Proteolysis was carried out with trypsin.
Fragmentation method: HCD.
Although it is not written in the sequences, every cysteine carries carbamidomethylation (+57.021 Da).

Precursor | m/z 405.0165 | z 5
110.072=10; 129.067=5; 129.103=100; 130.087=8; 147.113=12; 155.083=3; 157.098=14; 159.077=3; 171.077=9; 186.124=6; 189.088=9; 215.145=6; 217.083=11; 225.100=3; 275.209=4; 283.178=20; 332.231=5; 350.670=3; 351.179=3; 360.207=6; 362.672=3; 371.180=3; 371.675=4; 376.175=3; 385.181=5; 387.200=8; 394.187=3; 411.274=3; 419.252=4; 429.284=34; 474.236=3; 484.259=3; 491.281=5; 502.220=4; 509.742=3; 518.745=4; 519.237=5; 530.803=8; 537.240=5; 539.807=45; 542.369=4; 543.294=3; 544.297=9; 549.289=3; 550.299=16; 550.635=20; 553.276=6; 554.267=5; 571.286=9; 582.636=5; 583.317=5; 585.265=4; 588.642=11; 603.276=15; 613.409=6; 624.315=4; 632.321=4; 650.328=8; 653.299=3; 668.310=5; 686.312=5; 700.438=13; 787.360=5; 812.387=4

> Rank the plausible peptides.
* GVTDTREPSPGSHSALPGKK (0.99)

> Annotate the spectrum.
* 129.103 = a2
* 539.807 = y11++
* 429.284 = y4
* 550.635 = y16+++ isotope
* 283.178 = internal-PGK
* 550.299 = y16+++
* 157.098 = b2
* 700.438 = y7
* 147.113 = y1
* 588.642 = y17+++
* 217.083 = internal-TD
* 110.072 = imm(H)
* 189.088 = internal-TD-CO
* 530.803 = y11-H2O++
* 387.200 = internal-TRE
* 130.087 = y1-NH3
* 215.145 = y4++
* 186.124 = internal-GK
* 360.207 = y11+++
* 613.409 = y6
* 491.281 = y10++
* 583.317 = y12++
* 332.231 = y3
* 537.240 = internal-PGSHSA
* 419.252 = y8++
* 371.675 = b7-NH3++
* 275.209 = y2
* 542.369 = y5
* 371.180 = b7-H2O++
* 225.100 = internal-SH
* 474.236 = internal-TDTR
* 155.083 = internal-PG
* 159.077 = internal-SA
* 411.274 = y4-H2O

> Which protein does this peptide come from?
Centrosomal protein of 72 kDa (CEP72, Q9P209), residues 396 to 415.

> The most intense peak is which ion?
The ion a2 accounts for m/z 129.103: the first 2 residues (GV), charge 1+, minus CO.

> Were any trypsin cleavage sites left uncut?
2, C-terminal to R6 and K19.